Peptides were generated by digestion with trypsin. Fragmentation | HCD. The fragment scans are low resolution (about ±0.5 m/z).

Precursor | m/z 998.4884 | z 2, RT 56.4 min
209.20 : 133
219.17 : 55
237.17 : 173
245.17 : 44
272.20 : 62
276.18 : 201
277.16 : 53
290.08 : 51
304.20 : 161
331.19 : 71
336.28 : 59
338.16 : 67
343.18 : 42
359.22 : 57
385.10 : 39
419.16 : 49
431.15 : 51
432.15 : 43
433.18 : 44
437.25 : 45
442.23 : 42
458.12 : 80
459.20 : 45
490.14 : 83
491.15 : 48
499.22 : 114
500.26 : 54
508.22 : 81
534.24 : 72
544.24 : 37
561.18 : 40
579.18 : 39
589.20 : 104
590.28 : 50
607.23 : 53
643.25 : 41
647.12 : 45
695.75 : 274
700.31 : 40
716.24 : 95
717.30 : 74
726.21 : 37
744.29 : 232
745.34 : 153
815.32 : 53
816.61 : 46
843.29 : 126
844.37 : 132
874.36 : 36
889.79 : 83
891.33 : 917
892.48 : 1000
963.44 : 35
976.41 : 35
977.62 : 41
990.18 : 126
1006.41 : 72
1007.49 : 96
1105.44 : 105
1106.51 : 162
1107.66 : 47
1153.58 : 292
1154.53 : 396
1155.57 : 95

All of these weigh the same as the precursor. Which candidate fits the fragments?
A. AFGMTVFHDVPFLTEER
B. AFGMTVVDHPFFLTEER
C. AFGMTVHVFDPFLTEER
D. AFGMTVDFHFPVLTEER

Choose C, AFGMTVHVFDPFLTEER. In terms of matched b and y ions, the counts are 16 for A, 12 for B, 19 for C and 16 for D.

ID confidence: 99%
Assigned peaks:
y2 304.20
y3 433.18
y4 534.24
y5 647.12
y7 891.33
y8 1006.41
y9 1153.58
y11²⁺ 695.75
y15²⁺ 889.79
b2 219.17
b3 276.18
b5 508.22
b6 607.23
b7 744.29
b8 843.29
b10 1105.44
y7-NH3 874.36
b5-H2O 490.14
b6-H2O 589.20
b7-H2O 726.21
a6 579.18
a7 716.24
b6-H2O iso1 590.28